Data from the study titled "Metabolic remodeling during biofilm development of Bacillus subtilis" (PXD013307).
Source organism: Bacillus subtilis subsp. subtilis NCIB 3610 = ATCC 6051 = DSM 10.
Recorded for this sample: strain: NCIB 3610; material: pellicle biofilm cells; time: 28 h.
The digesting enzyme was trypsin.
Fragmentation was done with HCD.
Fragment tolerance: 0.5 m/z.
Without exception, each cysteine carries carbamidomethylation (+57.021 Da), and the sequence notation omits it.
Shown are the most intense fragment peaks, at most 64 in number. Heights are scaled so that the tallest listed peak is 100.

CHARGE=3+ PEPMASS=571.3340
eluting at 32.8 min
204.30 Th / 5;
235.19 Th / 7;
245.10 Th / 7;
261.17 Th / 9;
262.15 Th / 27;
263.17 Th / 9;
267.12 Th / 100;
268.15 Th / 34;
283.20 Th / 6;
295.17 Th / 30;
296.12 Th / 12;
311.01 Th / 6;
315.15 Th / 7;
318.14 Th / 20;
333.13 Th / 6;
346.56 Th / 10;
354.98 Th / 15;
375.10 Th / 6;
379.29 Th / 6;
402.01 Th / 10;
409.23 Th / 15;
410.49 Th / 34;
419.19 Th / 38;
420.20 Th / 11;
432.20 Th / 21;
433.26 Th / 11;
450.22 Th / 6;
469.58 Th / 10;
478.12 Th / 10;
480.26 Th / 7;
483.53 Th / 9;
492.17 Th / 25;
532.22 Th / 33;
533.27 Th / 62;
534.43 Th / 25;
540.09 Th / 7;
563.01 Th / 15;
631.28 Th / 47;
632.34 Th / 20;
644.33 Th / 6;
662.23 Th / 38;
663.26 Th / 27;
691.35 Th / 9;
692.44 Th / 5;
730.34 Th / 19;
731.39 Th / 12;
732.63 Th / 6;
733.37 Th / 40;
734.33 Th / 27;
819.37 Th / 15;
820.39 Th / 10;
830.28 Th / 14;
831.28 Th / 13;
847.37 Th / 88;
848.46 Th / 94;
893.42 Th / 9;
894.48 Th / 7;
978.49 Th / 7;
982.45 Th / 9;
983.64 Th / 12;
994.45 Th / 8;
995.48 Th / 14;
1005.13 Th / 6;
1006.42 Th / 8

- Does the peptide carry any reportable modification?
  No modification to report.

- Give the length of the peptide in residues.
  17 residues long.

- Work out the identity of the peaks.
  261.17 (y3), 318.14 (y4), 419.19 (y5), 532.22 (y6), 267.12 (y6++), 631.28 (y7), 730.34 (y8), 893.42 (y9), 379.29 (b3), 450.22 (b4), 691.35 (b7), 819.37 (b8), 410.49 (b8++), 982.45 (b9), 492.17 (b9++), 432.20 (b4-H2O), 420.20 (y5 isotope), 632.34 (y7 isotope), 692.44 (b7 isotope), 820.39 (b8 isotope), 894.48 (y9 isotope)

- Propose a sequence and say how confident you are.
    KIHALGAQYVVITGGGK: confident, 99%

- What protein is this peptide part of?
  Pyridoxine kinase (pdxK, P39610), residues 166 to 182.